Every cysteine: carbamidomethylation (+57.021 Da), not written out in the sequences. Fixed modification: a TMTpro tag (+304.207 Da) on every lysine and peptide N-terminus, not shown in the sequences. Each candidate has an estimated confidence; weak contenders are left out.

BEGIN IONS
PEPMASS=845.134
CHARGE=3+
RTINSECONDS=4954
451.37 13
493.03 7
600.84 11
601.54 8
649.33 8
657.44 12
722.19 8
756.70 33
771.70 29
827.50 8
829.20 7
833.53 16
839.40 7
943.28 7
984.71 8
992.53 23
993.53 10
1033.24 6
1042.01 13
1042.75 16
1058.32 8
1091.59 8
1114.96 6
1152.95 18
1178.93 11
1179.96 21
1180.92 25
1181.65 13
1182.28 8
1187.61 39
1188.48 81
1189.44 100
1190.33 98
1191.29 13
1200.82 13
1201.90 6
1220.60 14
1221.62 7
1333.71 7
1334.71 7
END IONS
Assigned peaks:
m/z 451.37: y1
m/z 984.71: y3
m/z 493.03: y3^2
m/z 1200.82: y5
m/z 600.84: y5^2
m/z 657.44: y6^2
m/z 722.19: y7^2
m/z 771.70: y8^2
m/z 829.20: y9^2
m/z 943.28: y11^2
m/z 1058.32: y13^2
m/z 649.33: b3
m/z 992.53: b6
m/z 1091.59: b7
m/z 1220.60: b8
m/z 1333.71: b9
m/z 1042.01: b13^2
m/z 1033.24: b13-18^2
m/z 839.40: precursor-18^3
m/z 993.53: b6 M+1
m/z 1201.90: y5 M+1
m/z 1221.62: b8 M+1
m/z 1334.71: b9 M+1
Possible sequences:
* NTENNDVEISETKK [firm]
Monoisotopic mass: 2532.3853 Da; Explained intensity: 32%; Backbone bonds with an ion: 9 of 13; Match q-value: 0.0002; Source protein: Telomere-associated protein RIF1 (RIF1, Q5UIP0); Residues: 1751-1764; Species: Homo sapiens; Measured neutral mass: 2532.380 Da; Residues whose order the peaks leave open: T2-E3, S10-E11, T12-K13

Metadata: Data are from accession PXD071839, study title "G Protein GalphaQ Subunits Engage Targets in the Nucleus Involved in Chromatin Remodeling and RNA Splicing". The sample was sourced from Homo sapiens. Experimental condition: strain: HEK293A; material: cells; extract: streptavidin pulldown of biotinylated proteins; multiplexed conditions: Galphaq(Q209L)-TurboID, Galphaq(wild type)-TurboID, TurboID-CaaX control. Cleaved with trypsin. Instrument and fragmentation method: Orbitrap Fusion, CID. Fragment tolerance: 0.5 m/z.